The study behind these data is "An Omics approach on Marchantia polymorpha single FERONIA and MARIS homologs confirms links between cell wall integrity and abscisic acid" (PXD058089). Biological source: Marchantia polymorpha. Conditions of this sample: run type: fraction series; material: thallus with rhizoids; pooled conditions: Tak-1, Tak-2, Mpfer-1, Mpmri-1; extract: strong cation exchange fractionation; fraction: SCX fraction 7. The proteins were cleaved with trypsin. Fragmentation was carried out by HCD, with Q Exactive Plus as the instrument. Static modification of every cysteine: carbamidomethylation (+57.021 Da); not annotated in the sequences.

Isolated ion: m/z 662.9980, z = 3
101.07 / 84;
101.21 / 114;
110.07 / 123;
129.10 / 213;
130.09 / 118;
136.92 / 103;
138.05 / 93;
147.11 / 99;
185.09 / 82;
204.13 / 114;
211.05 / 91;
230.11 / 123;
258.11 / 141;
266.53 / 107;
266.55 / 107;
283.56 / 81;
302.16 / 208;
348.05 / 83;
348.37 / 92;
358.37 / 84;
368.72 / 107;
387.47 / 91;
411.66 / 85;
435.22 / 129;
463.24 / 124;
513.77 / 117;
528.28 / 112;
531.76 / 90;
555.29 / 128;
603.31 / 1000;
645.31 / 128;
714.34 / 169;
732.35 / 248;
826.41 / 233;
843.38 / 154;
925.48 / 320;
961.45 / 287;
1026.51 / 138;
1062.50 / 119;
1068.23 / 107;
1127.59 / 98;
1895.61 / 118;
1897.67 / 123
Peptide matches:
- GNSLRPSNVTTQEPASGSGK	0.99
Modified residues: none | Calculated mass: 1985.9766 Da | Bond coverage: 10 of 19 | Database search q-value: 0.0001 | From protein: Uncharacterized protein (AXG93_3105s1250, A0A176WJ96) | Taxon: Marchantia polymorpha | Measured neutral mass: 1985.972 Da | Order not shown by the fragments: G1-R5, P6-N8, P14-A15, S16-S18
Peak identities: 101.07 -> Imm-Q, 129.10 -> y1-H2O, 130.09 -> y1-NH3, 147.11 -> y1, 185.09 -> internal PS, 204.13 -> y2, 230.11 -> internal TQ, 258.11 -> internal QE, 302.16 -> y7 2+, 435.22 -> y5, 463.24 -> b9 2+, 513.77 -> b10 2+, 528.28 -> b5, 531.76 -> y11 2+, 555.29 -> b11-H2O 2+, 603.31 -> y7, 714.34 -> y8-H2O, 732.35 -> y8, 826.41 -> b8, 843.38 -> y9-NH3, 925.48 -> b9, 961.45 -> y10, 1026.51 -> b10, 1062.50 -> y11, 1127.59 -> b11